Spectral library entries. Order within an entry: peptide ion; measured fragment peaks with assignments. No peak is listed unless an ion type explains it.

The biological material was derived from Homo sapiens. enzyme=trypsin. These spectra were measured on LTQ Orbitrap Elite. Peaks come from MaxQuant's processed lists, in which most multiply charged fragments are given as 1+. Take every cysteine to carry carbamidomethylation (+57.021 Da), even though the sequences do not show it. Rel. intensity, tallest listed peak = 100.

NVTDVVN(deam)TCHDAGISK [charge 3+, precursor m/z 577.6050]
m/z 110.0706 rel 3 ion imm(H)
m/z 129.0653 rel 3 ion internal-AG
m/z 129.1023 rel 9 ion y1-18
m/z 130.0862 rel 4 ion y1-17
m/z 147.1128 rel 9 ion y1
m/z 186.1238 rel 100 ion a2
m/z 187.1067 rel 4 ion internal-DV-28
m/z 214.1188 rel 23 ion b2
m/z 215.1007 rel 4 ion internal-DV
m/z 217.0818 rel 14 ion internal-TD
m/z 234.1443 rel 14 ion y2
m/z 298.1405 rel 3 ion b3-17
m/z 316.1502 rel 32 ion internal-VTD
m/z 415.2195 rel 5 ion internal-VTDV
m/z 475.2887 rel 6 ion y5
m/z 571.9318 rel 4 ion prec-17^3+
m/z 727.3710 rel 7 ion y7
m/z 750.3478 rel 5 ion y14-18^2+
m/z 750.8393 rel 4 ion y14-17^2+
m/z 887.4078 rel 13 ion y8
m/z 988.4508 rel 22 ion y9
m/z 1103.4779 rel 86 ion y10
m/z 1184.5452 rel 6 ion y11-18
m/z 1202.5470 rel 60 ion y11
m/z 1284.5798 rel 3 ion y12-17
m/z 1301.6154 rel 23 ion y12
m/z 1416.6357 rel 19 ion y13
m/z 1517.6887 rel 75 ion y14
Certainty: very strong, 99%

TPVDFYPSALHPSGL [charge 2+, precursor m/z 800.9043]
m/z 110.0715 rel 11 ion imm(H)
m/z 120.0814 rel 9 ion imm(F)
m/z 136.0762 rel 10 ion imm(Y)
m/z 169.1339 rel 6 ion internal-PV-28
m/z 171.1125 rel 16 ion a2
m/z 185.0932 rel 5 ion internal-PS
m/z 197.1293 rel 4 ion internal-PV
m/z 199.1080 rel 18 ion b2
m/z 235.1198 rel 4 ion internal-HP
m/z 276.1558 rel 4 ion y3
m/z 298.1775 rel 18 ion b3
m/z 312.1554 rel 19 ion internal-PVD
m/z 355.2021 rel 4 ion y4-18
m/z 362.1702 rel 6 ion internal-VDF
m/z 373.2084 rel 39 ion y4
m/z 413.2027 rel 26 ion b4
m/z 459.2229 rel 6 ion internal-PVDF
m/z 492.2599 rel 5 ion y5-18
m/z 506.2734 rel 21 ion internal-PSALH
m/z 510.2710 rel 7 ion y5
m/z 532.2753 rel 9 ion a5
m/z 560.2715 rel 18 ion b5
m/z 695.3426 rel 12 ion a6
m/z 705.3206 rel 5 ion b6-18
m/z 723.3338 rel 20 ion b6
m/z 750.3721 rel 8 ion y14^2+
m/z 792.3925 rel 4 ion prec-17^2+
m/z 878.4709 rel 100 ion y9
m/z 1041.5353 rel 31 ion y10
m/z 1188.6177 rel 10 ion y11
m/z 1228.5952 rel 8 ion b11
m/z 1303.6189 rel 21 ion y12
m/z 1402.6956 rel 12 ion y13
m/z 1600.8042 rel 67 ion prec
Certainty: very strong, 99%

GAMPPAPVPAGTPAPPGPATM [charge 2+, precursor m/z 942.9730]
m/z 155.0805 rel 2 ion internal-PG
m/z 169.0967 rel 3 ion internal-PA
m/z 226.1178 rel 1 ion internal-PAG
m/z 251.1052 rel 2 ion y2
m/z 252.1343 rel 5 ion internal-PPG
m/z 260.1046 rel 2 ion b3
m/z 266.1504 rel 9 ion internal-PPA
m/z 357.1583 rel 1 ion b4
m/z 419.1954 rel 3 ion y4
m/z 420.2205 rel 5 ion internal-PAPPG
m/z 462.2696 rel 16 ion internal-PPAPV
m/z 521.2701 rel 4 ion internal-PPGPAT
m/z 525.2460 rel 8 ion b6
m/z 573.2694 rel 8 ion y6
m/z 652.3079 rel 4 ion y7-18
m/z 670.3226 rel 100 ion y7
m/z 693.3755 rel 3 ion a8
m/z 721.3701 rel 24 ion b8
m/z 838.4117 rel 8 ion y9
m/z 889.4561 rel 8 ion b10
m/z 996.4695 rel 4 ion y11
m/z 1047.5254 rel 6 ion b12
m/z 1164.5673 rel 21 ion y13
m/z 1215.6165 rel 18 ion b14
m/z 1360.6833 rel 5 ion y15
Certainty: very strong, 99%

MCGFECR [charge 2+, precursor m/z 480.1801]
m/z 120.0813 rel 8 ion imm(F)
m/z 133.0440 rel 11 ion imm(C(cam))
m/z 175.1190 rel 12 ion y1
m/z 264.0837 rel 12 ion a2
m/z 292.0794 rel 9 ion b2
m/z 335.1512 rel 24 ion y2
m/z 414.6616 rel 24 ion y6^2+
m/z 464.1924 rel 9 ion y3
m/z 611.2585 rel 11 ion y4
m/z 668.2811 rel 100 ion y5
m/z 828.3146 rel 45 ion y6
Certainty: very strong, 99%